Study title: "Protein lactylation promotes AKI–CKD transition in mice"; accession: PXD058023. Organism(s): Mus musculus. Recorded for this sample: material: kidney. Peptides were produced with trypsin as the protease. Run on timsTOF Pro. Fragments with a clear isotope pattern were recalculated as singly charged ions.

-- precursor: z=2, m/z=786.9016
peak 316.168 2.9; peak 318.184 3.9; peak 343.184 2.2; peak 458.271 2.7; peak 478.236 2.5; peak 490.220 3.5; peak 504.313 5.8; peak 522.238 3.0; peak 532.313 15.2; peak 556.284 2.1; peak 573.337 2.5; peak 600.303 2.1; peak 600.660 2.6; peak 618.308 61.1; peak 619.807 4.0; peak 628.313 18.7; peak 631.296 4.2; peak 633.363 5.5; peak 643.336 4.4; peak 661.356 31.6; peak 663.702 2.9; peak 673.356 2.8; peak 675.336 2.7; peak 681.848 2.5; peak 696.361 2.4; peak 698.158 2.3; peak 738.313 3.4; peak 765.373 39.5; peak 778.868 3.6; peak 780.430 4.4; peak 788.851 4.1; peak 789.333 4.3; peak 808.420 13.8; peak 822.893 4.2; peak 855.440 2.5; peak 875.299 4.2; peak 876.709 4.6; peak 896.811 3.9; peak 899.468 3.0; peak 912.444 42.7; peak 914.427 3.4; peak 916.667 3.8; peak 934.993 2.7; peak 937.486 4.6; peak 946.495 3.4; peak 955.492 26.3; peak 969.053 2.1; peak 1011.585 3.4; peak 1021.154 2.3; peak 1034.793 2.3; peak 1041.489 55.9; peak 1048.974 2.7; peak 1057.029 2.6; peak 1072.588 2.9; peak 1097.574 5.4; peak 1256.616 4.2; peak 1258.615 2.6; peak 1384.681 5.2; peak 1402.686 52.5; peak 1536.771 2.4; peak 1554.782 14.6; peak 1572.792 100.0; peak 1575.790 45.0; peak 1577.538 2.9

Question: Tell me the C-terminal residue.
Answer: K, lysine.

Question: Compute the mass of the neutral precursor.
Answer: It is 1571.789 Da, since (m/z − 1.00728) × 2 gives that value.

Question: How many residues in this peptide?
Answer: Number of residues: 13.

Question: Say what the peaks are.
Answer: 618.308 y6+, 765.373 y7+ +F, 912.444 y8+ +F, 1041.489 y9+ +E, 628.313 y10++ +K[hydroxyisobutyryl], 1402.686 y11+ +F, 318.184 b3+ +GLF, 532.313 b4+ +K[hydroxyisobutyryl], 661.356 b5+ +E, 808.420 b6+ +F, 955.492 b7+ +F, 600.303 y6-H2O+, 1384.681 y11-H2O+, 937.486 b7-H2O+, 633.363 a5+, 780.430 a6+, 1572.792 precursor+

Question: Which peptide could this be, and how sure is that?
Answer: GLFK[hydroxyisobutyryl]EFFPESGTK, very likely, 90%

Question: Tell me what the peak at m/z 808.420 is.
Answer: mz=808.420; ion=b6+; description=the first 6 residues (GLFKEF), charge 1+

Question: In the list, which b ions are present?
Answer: b3, b4, b5, b6 and b7.